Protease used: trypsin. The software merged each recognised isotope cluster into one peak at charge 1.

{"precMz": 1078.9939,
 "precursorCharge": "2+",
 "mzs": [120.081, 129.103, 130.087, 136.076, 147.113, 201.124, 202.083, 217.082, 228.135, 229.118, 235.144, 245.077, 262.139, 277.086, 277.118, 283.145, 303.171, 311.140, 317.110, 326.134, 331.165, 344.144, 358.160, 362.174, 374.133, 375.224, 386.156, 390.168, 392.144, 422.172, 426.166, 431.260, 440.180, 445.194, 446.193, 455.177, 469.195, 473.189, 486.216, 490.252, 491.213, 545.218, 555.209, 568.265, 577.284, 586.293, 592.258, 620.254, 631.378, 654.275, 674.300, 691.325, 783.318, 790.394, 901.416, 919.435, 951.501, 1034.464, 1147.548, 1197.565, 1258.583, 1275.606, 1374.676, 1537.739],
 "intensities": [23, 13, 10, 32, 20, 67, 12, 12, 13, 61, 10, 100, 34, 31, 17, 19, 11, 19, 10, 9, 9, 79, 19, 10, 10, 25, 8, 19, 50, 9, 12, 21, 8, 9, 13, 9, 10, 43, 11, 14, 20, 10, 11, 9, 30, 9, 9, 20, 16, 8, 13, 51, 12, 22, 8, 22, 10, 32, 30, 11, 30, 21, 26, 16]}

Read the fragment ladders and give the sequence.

From precursor m/z 1078.9939 and charge 2+, the neutral mass comes to 2155.973 Da.

We read the y series from the C-terminus, starting from water plus a proton (19.018):
y1 147.113: +128.095 = K
y2 262.139: +115.026 = D
y3 375.224: +113.085 = L/I
y4 490.252: +115.028 = D
y5 577.284: +87.032 = S
y6 691.325: +114.041 = N
y7 790.394: +99.069 = V
y8 919.435: +129.041 = E
y9 1034.464: +115.029 = D
y10 1147.548: +113.084 = L/I
y11 1275.606: +128.058 = Q
y12 1374.676: +99.070 = V
y13 1537.739: +163.063 = Y
How far from the last y ion to MH+? 619.24 = a gap that this step does not resolve

b ladder from the N-terminus, baseline proton = 1.007:
b2 229.118: +228.111 = possibly D + L/I, or E + V, or M + P (order not shown)
b3 344.144: +115.026 = D
b4 473.189: +129.045 = E
b5 620.254: +147.065 = F
b6 783.318: +163.064 = Y

From these steps alone: [228.111 Da]DEFYVQLDEVNSDLDK. Any L could be I.

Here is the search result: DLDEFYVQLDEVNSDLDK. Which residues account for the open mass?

228.111: DL, 228.111 by calculation
Its calculated mass is 2155.980 Da, and the precursor gives 2155.973.

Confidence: 99%
Assignments: 147.113 y1 +K, 262.139 y2 +D, 375.224 y3 +L, 490.252 y4 +D, 577.284 y5 +S, 691.325 y6 +N, 790.394 y7 +V, 919.435 y8 +E, 1034.464 y9 +D, 1147.548 y10 +L, 1275.606 y11 +Q, 1374.676 y12 +V, 1537.739 y13 +Y, 229.118 b2 +DL, 344.144 b3 +D, 473.189 b4 +E, 620.254 b5 +F, 783.318 b6 +Y, 129.103 y1-H2O, 130.087 y1-NH3, 674.300 y6-NH3, 1258.583 y11-NH3, 326.134 b3-H2O, 455.177 b4-H2O, 201.124 a2, 445.194 a4, 592.258 a5, 202.083 int. NS, 217.082 int. DE-CO, 228.135 int. VQ, 245.077 int. DE, 277.118 int. EF, 283.145 int. FY-CO, 311.140 int. FY, 317.110 int. NSD, 358.160 int. LDE, 374.133 int. DEF-H2O, 392.144 int. DEF, 422.172 int. EFY-H2O, 440.180 int. EFY, 486.216 int. QLDE, 555.209 int. DEFY, 120.081 Imm-F, 136.076 Imm-Y